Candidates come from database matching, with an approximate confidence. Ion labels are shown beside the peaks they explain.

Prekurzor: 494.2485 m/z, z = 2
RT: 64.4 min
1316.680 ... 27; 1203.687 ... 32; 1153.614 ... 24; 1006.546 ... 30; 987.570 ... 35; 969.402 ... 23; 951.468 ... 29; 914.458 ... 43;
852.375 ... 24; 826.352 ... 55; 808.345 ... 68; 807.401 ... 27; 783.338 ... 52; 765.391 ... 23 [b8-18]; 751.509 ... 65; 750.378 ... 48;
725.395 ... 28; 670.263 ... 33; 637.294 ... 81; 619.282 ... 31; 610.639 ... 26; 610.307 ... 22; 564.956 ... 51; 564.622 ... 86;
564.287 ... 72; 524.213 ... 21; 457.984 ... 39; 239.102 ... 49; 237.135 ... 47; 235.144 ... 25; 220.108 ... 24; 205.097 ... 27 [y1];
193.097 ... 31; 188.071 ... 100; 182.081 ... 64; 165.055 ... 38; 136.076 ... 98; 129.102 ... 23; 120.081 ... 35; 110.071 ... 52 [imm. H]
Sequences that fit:
* HTVGLSSTW (60%)
Measured neutral mass: 986.482 Da

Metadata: The sample originates from Homo sapiens. Conditions of this sample: material: primary tumor tissue (colon); clinical group: colorectal adenocarcinoma; extract: HLA class I peptides (W6/32 immunoprecipitation). Peptides analyzed as is, no protease digest. Instrument: Orbitrap Ascend.